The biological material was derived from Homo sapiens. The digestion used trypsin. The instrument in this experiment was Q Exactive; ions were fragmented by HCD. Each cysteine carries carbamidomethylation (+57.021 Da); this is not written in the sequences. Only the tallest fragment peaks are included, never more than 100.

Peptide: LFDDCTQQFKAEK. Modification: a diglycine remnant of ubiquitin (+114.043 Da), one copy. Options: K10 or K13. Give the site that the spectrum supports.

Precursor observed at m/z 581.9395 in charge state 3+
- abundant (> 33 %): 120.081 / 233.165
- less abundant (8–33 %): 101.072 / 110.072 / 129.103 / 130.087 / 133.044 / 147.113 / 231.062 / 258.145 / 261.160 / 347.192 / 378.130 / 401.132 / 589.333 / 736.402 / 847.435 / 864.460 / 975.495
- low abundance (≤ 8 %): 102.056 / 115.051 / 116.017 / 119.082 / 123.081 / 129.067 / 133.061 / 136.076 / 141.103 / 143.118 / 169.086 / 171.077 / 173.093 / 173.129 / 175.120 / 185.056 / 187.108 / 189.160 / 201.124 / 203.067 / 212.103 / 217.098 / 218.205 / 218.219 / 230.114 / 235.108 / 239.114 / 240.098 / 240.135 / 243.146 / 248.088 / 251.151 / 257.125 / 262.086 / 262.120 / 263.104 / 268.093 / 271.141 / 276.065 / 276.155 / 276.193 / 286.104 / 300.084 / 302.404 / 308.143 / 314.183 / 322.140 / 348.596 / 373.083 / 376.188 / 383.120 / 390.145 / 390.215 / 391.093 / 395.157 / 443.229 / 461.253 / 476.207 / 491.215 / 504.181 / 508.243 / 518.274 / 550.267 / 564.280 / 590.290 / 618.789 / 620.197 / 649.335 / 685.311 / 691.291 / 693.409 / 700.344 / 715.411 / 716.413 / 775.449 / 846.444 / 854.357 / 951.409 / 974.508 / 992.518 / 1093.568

The peptide is LFDDCTQQFK[+114.0429]AEK; the site is K10. There is a fit between y1 at 147.113, y2 at 276.155 and y3 at 347.192 and K10, and none between y1 at 147.113, y2 at 276.155 and y3 at 347.192 and K13.

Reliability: 99%
Interpreted peaks: 101.072 = imm. Q | 102.056 = imm. E | 120.081 = imm. F | 129.103 = y1-H2O | 130.087 = y1-NH3 | 133.044 = imm. C(cam) | 147.113 = y1 | 203.067 = DD-CO internal | 212.103 = TQ-H2O internal | 230.114 = TQ internal | 231.062 = DD internal | 233.165 = a2 | 235.108 = FD-CO internal | 257.125 = QQ internal | 258.145 = y2-H2O | 261.160 = b2 | 262.086 = CT internal | 263.104 = FD internal | 276.065 = DC internal | 276.155 = y2 | 314.183 = K[+114.0429]A internal | 347.192 = y3 | 376.188 = b3 | 378.130 = FDD internal | 390.145 = CTQ internal | 390.215 = FK[+114.0429] internal | 391.093 = DDC internal | 443.229 = K[+114.0429]AE internal | 461.253 = FK[+114.0429]A internal | 491.215 = b4 | 518.274 = QFK[+114.0429] internal | 589.333 = y4 | 618.789 = y9-NH3++ | 736.402 = y5 | 846.444 = y6-H2O | 847.435 = y6-NH3 | 864.460 = y6 | 974.508 = y7-H2O | 975.495 = y7-NH3 | 992.518 = y7 | 1093.568 = y8